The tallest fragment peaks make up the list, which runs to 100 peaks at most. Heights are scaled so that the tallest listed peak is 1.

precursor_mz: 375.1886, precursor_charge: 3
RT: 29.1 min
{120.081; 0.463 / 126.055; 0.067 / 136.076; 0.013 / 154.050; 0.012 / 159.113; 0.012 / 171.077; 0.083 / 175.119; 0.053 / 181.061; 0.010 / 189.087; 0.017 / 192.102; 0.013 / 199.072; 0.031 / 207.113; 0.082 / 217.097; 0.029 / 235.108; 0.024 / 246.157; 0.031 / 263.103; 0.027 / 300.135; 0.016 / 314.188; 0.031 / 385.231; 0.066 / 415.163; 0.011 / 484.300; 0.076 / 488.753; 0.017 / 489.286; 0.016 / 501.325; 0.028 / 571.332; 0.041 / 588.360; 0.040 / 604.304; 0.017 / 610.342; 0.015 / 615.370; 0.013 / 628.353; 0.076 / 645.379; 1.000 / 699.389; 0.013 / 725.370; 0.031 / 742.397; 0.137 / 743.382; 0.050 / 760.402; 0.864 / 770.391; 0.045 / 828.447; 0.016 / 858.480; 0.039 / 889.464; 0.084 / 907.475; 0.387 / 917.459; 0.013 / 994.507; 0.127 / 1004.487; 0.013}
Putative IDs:
#1 ESFDGSVRAR (99%)
PTMs: none
Chemical formula: C46H74N16O17
Matched intensity: 89%
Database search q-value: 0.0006
Source protein: Nucleolin (NCL, P19338)
Species: Homo sapiens
Precursor neutral mass: 1122.544 Da
What each peak is:
mz,ion
175.12,y(1)
246.16,y(2)
501.33,y(4)
588.36,y(5)
645.38,y(6)
760.40,y(7)
907.48,y(8)
994.51,y(9)
385.23,y(3)-NH3
484.30,y(4)-NH3
571.33,y(5)-NH3
628.35,y(6)-NH3
314.19,y(6)-H2O++
742.40,y(7)-H2O
743.38,y(7)-NH3
889.46,y(8)-H2O
488.75,y(9)-H2O++
199.07,b(2)-H2O
189.09,a(2)
207.11,internal SF-CO
217.10,internal SF-H2O
235.11,internal SF
263.10,internal FD
120.08,Imm-F

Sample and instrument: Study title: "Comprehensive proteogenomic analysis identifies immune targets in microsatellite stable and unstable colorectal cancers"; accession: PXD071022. Organism(s): Homo sapiens. The sample: material: primary tumor tissue (colon); clinical group: colorectal adenocarcinoma; extract: HLA class I peptides (W6/32 immunoprecipitation). These peptides were analyzed without prior protease digestion. Instrument = Orbitrap Ascend.